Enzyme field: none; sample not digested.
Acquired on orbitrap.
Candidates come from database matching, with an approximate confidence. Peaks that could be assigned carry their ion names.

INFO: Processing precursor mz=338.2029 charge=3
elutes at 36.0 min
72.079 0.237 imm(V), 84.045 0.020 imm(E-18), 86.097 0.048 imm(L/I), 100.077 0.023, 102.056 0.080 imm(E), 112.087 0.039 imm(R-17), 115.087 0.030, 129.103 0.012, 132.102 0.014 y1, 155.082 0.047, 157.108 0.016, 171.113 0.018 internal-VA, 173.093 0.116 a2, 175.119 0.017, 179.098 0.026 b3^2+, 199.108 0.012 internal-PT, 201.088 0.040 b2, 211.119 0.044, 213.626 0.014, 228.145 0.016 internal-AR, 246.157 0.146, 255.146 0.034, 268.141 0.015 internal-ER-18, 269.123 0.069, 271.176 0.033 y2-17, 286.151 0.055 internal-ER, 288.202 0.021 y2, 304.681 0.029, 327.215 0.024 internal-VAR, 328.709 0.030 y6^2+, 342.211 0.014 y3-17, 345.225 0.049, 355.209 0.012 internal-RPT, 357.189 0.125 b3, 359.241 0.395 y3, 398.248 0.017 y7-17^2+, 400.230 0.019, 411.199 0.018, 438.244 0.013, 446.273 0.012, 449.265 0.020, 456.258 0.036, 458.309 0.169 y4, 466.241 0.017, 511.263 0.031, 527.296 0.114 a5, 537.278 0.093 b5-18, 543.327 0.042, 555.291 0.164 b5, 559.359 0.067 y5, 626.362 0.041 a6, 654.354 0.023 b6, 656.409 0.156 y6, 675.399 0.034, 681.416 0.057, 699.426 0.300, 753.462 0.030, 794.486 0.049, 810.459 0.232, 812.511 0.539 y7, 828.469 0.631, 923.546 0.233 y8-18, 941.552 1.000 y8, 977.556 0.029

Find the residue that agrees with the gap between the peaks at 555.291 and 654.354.
A difference of 99.063 is observed; it matches valine (V), residue mass 99.068.

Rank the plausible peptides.
AERPTVARI - confident, 99%

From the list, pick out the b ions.
b2, b3, b5 and b6.

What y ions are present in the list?
y1, y2, y3, y4, y5, y6, y7 and y8.

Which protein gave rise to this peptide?
U3 small nucleolar RNA-associated protein 18 homolog (UTP18, Q9Y5J1), residues 246 to 254.